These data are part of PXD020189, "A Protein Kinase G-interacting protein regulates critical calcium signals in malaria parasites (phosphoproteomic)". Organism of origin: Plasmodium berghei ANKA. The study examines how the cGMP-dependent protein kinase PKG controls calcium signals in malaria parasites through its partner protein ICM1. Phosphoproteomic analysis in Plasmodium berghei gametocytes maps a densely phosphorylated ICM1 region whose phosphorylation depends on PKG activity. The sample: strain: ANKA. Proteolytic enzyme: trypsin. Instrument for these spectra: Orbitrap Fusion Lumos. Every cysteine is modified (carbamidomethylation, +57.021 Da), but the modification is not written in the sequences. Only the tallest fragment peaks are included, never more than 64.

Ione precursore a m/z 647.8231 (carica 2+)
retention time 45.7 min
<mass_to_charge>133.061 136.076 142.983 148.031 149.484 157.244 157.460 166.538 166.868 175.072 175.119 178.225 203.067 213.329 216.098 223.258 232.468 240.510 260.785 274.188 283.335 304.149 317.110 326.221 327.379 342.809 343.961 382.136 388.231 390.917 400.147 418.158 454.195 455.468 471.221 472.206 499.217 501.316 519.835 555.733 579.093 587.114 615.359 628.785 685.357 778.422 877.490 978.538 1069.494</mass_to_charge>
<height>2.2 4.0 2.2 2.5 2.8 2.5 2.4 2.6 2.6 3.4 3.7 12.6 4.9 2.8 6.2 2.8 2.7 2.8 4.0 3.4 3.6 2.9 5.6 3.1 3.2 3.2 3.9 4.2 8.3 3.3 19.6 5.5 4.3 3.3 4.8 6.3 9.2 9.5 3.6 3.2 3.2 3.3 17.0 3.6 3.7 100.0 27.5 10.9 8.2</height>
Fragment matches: 175.119 [y1] | 274.188 [y2] | 388.231 [y3] | 501.316 [y4] | 615.359 [y5] | 778.422 [y6] | 877.490 [y7] | 978.538 [y8] | 203.067 [b2] | 317.110 [b3] | 418.158 [b4] | 400.147 [b4-H2O] | 499.217 [b5-H2O] | 175.072 [a2] | 216.098 [int. NT] | 136.076 [imm. Y]
Best hit: SDNTVYNINVR (prob. 0.99)
Modified residues: none
Molecular formula: C54H87N17O20
Monoisotopic mass: 1293.6313 Da
Precursor error: +0.2 ppm
Matched intensity: 66%
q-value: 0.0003
Source protein: Erythrocyte membrane-associated antigen, putative (PBANKA_0801200, A0A509AI48)
Residues: 1369-1379
Taxon: Plasmodium berghei
Order taken from the database: S1-D2